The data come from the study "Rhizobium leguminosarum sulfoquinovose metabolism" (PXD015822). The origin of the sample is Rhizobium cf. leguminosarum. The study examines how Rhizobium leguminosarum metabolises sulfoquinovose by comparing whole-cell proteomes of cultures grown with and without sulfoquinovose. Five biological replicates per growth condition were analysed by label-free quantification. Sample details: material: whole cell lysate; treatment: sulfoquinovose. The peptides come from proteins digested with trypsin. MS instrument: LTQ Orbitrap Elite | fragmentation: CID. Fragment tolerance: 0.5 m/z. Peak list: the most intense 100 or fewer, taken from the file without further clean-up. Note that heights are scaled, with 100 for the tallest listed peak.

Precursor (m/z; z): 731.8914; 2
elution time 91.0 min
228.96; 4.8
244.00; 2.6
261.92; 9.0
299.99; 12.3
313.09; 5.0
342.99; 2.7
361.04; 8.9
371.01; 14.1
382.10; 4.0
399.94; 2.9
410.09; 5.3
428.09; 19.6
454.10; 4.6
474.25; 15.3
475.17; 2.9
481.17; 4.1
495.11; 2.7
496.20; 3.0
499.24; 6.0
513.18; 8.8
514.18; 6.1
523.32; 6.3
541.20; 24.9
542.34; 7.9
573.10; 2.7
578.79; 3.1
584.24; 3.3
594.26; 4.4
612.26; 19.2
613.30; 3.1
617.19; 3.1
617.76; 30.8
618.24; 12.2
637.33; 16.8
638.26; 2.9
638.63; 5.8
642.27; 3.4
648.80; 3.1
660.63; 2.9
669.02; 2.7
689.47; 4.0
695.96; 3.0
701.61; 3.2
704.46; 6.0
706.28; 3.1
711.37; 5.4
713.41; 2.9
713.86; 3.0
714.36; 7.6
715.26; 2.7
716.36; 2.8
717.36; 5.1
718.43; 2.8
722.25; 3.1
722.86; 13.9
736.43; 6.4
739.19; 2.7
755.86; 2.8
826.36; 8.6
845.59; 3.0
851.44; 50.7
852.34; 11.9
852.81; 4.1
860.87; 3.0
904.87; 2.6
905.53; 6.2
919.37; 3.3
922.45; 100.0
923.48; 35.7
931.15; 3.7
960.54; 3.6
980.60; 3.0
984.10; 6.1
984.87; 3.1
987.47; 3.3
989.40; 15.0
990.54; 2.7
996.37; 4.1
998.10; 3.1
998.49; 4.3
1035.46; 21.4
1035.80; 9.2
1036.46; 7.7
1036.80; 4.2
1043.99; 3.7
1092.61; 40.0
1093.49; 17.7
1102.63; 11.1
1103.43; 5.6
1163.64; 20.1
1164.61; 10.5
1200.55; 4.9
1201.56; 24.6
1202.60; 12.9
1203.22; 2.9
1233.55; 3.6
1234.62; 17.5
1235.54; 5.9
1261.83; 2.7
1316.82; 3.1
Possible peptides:
* DIAAGIADVYLVDK: 0.99
Calculated monoisotopic mass: 1461.7715 Da
Matched intensity: 73%
Bonds covered: 11 of 13
Neutral mass: 1461.768 Da
Order not shown by the fragments: D1-I2, D13-K14
Fragment annotation: 228.96 (b2) | 261.92 (y2) | 299.99 (b3) | 361.04 (y3) | 371.01 (b4) | 410.09 (b5-H2O) | 428.09 (b5) | 474.25 (y4) | 475.17 (y4 13C) | 513.18 (a6) | 523.32 (b6-H2O) | 541.20 (b6) | 542.34 (b6 13C) | 594.26 (b7-H2O) | 612.26 (b7) | 613.30 (b7 13C) | 617.76 (y12²⁺) | 637.33 (y5) | 638.26 (y5 13C) | 722.86 (precursor-H2O²⁺) | 736.43 (y6) | 826.36 (b9) | 851.44 (y7) | 852.34 (y7 13C) | 922.45 (y8) | 923.48 (y8 13C) | 989.40 (b10) | 990.54 (b10 13C) | 1035.46 (y9) | 1092.61 (y10) | 1093.49 (y10 13C) | 1102.63 (b11) | 1103.43 (b11 13C) | 1163.64 (y11) | 1164.61 (y11 13C) | 1201.56 (b12) | 1202.60 (b12 13C) | 1234.62 (y12) | 1235.54 (y12 13C)